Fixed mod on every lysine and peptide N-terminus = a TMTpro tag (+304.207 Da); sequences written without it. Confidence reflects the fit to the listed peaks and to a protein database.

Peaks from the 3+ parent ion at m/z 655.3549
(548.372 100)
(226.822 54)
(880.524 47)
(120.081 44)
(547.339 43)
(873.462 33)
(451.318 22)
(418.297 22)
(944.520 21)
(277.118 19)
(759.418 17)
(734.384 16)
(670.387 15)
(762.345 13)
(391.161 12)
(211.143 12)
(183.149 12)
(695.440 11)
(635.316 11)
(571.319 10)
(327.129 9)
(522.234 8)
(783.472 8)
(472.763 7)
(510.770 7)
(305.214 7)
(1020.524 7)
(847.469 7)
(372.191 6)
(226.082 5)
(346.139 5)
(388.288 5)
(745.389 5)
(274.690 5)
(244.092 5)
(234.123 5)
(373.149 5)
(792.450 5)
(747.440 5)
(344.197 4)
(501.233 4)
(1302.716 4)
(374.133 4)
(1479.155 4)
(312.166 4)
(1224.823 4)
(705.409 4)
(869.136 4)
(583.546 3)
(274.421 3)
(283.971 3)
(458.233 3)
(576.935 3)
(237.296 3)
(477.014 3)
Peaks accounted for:
| m/z | ion |
|---|---|
| 522.234 | y4 |
| 635.316 | y5 +I |
| 734.384 | y6 +V |
| 847.469 | y7 +I |
| 944.520 | y8 +P |
| 472.763 | y8++ |
| 418.297 | b1 +I |
| 547.339 | b2 +E |
| 759.418 | b4 +PD |
| 873.462 | b5 +N |
| 1020.524 | b6 +F |
| 458.233 | y4-CH4SO |
| 571.319 | y5-CH4SO |
| 670.387 | y6-CH4SO |
| 783.472 | y7-CH4SO |
| 880.524 | y8-CH4SO |
| 327.129 | internal PDN |
| 120.081 | imm. F |
| 305.214 | whole tag |
Best match: IEPDNFPIVIEM(+15.99)AR
Match confidence: firm
Molecular formula: C82[13C]7H143N19[15N]2O26S
Theoretical neutral mass: 1963.0409 Da
Backbone bonds with an ion: 9 of 13
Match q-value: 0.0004
From protein: Tetratricopeptide repeat protein (Bd0043, Q6MRN2)
Location: 116-129
Neutral mass: 1963.043 Da

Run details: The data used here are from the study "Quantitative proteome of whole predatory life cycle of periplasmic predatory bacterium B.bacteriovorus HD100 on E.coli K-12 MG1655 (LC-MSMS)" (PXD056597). Sample species: Bdellovibrio bacteriovorus HD100. Experimental condition: strain: HD100 and K-12 MG1655; material: cell pellet; genotype: wild type; medium: Ca/HEPES buffer. The proteins underwent trypsin digestion. For these measurements the instrument was Orbitrap Fusion Lumos.